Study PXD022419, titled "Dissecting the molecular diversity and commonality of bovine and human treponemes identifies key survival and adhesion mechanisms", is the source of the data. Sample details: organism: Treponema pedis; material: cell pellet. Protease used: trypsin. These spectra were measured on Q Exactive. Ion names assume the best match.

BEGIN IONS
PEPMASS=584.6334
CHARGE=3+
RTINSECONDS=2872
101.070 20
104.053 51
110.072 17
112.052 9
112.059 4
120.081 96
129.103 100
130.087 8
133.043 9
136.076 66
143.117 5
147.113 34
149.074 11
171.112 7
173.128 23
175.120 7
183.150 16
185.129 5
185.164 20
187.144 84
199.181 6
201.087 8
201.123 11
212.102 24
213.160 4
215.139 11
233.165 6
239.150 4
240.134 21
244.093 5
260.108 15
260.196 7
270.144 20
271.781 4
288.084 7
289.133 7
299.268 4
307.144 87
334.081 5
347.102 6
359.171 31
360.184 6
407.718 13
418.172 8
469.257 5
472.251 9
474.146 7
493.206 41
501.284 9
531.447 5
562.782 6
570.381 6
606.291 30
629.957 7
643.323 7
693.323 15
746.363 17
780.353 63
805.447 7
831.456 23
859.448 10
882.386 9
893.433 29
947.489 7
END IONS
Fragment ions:
mz,ion
101.070,imm. Q
104.053,imm. M
120.081,imm. F
129.103,y1-H2O
130.087,y1-NH3
133.043,imm. C(cam)
143.117,LG-CO internal
147.113,y1
171.112,LG internal
173.128,IS-CO internal
201.123,IS internal
212.102,PN internal
260.108,b2
289.133,y2-H2O
307.144,y2
347.102,GEC[+57.0215] internal
359.171,PNF internal
418.172,y3-H2O
493.206,y4
606.291,y5
693.323,y6
746.363,b6
780.353,y7
831.456,a7
859.448,b7
893.433,y8
ID: MQKPNFLISSLGEC[+57.0215]K
Match confidence: 0.99
Also possible: nothing close
Theoretical neutral mass: 1750.8746 Da
Mass error: +2.1 ppm
Share of listed intensity explained: 63%
Observed mass: 1750.878 Da